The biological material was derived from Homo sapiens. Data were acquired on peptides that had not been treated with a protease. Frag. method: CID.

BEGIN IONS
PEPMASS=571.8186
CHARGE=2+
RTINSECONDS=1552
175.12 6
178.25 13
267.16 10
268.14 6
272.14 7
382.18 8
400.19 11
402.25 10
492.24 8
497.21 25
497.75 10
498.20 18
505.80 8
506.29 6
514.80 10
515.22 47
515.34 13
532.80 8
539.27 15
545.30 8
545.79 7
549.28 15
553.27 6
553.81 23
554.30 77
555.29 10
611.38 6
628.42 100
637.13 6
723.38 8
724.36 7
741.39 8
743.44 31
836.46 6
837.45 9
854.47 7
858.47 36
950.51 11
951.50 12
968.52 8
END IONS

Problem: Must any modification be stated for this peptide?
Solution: No.

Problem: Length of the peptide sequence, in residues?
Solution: Length: 9 residues.

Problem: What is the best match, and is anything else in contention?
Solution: QRDDILINR
Match probability: 99%

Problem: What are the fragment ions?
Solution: [(175.12, "y(1)"), (267.16, "b(2)-H2O"), (268.14, "b(2)-NH3"), (272.14, "y(2)-NH3"), (382.18, "b(3)-H2O"), (400.19, "b(3)"), (402.25, "y(3)"), (497.21, "b(4)-H2O"), (498.20, "b(4)-NH3"), (515.22, "b(4)"), (611.38, "y(5)-NH3"), (628.42, "y(5)"), (723.38, "b(6)-H2O"), (724.36, "b(6)-NH3"), (741.39, "b(6)"), (743.44, "y(6)"), (836.46, "b(7)-H2O"), (837.45, "b(7)-NH3"), (854.47, "b(7)"), (858.47, "y(7)"), (950.51, "b(8)-H2O"), (951.50, "b(8)-NH3"), (968.52, "b(8)")]